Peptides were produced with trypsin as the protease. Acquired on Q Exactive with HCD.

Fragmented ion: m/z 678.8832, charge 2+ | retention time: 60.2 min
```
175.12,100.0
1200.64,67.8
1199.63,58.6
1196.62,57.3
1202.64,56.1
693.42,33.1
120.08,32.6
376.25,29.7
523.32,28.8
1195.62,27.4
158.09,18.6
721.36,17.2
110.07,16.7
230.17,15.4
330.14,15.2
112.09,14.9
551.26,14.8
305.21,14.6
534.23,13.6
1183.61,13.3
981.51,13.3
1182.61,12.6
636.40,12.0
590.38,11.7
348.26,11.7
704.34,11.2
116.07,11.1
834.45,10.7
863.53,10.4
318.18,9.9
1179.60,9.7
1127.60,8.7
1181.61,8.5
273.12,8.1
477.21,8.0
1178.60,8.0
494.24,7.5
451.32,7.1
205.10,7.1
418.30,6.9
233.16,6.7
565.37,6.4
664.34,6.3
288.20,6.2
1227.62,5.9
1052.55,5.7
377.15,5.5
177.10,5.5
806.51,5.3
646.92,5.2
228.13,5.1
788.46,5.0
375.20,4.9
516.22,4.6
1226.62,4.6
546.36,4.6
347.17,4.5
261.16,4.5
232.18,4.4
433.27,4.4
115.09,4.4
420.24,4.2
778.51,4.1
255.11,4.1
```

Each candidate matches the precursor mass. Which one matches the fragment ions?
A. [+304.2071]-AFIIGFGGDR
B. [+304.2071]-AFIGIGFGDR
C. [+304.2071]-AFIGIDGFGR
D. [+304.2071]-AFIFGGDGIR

B.

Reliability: 99%
Assignments:
m/z 112.09: Imm-R-NH3
m/z 120.08: Imm-F
m/z 158.09: y1-NH3
m/z 175.12: y1
m/z 177.10: int GF-CO
m/z 205.10: int GF
m/z 228.13: int GIG
m/z 233.16: int FI-CO
m/z 261.16: int FI
m/z 273.12: y2-NH3
m/z 305.21: intact tag
m/z 318.18: int FIG
m/z 330.14: y3-NH3
m/z 347.17: y3
m/z 348.26: a1
m/z 375.20: int GIGF
m/z 376.25: b1
m/z 377.15: int GFGD
m/z 477.21: y4-NH3
m/z 494.24: y4
m/z 523.32: b2
m/z 534.23: y5-NH3
m/z 551.26: y5
m/z 636.40: b3
m/z 664.34: y6
m/z 693.42: b4
m/z 704.34: y7-NH3
m/z 721.36: y7
m/z 778.51: a5
m/z 806.51: b5
m/z 834.45: y8
m/z 863.53: b6
m/z 981.51: y9